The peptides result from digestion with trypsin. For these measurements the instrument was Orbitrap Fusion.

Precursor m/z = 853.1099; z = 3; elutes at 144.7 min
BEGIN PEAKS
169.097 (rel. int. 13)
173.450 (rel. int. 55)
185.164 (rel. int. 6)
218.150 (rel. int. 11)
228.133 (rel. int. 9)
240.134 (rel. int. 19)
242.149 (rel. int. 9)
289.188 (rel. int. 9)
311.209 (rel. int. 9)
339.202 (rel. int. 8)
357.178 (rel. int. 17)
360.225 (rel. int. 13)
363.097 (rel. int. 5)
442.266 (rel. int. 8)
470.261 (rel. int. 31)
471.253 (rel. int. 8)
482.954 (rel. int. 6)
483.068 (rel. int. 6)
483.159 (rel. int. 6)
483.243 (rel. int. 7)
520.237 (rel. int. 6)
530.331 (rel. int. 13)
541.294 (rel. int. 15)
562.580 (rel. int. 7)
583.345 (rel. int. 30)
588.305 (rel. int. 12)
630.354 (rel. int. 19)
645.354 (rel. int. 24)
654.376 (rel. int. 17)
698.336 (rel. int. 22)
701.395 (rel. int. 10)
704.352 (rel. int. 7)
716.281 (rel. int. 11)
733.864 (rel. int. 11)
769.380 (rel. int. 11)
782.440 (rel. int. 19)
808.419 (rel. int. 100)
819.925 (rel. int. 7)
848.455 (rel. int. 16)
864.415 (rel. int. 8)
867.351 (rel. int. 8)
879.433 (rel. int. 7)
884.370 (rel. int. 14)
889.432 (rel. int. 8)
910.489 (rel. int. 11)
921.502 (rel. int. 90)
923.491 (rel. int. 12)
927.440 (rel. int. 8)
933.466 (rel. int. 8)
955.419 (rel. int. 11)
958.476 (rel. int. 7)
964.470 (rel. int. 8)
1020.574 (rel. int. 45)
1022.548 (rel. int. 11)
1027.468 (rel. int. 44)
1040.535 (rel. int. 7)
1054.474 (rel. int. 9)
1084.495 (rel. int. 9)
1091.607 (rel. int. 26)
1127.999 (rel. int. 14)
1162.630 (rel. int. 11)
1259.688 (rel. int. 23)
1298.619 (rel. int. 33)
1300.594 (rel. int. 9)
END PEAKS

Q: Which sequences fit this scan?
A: AGVEIIAQQEGSDPAAVIYDAVAAAK
Probability correct: 99%

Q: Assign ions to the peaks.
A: 218.150 y2, 289.188 y3, 360.225 y4, 530.331 y6, 645.354 y7, 808.419 y8, 921.502 y9, 1020.574 y10, 1091.607 y11, 1162.630 y12, 1259.688 y13, 630.354 y13 2+, 228.133 b3, 357.178 b4, 470.261 b5, 583.345 b6, 654.376 b7, 782.440 b8, 910.489 b9, 1298.619 b13, 442.266 y5-NH3, 879.433 y18-H2O 2+, 169.097 int. PA, 240.134 int. PAA, 242.149 int. AAV, 339.202 int. PAAV

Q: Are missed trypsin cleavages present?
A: None were missed.

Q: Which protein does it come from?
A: Signal recognition particle receptor FtsY (ftsY, C0DA12, [Clostridium] asparagiforme), residues 160 to 185.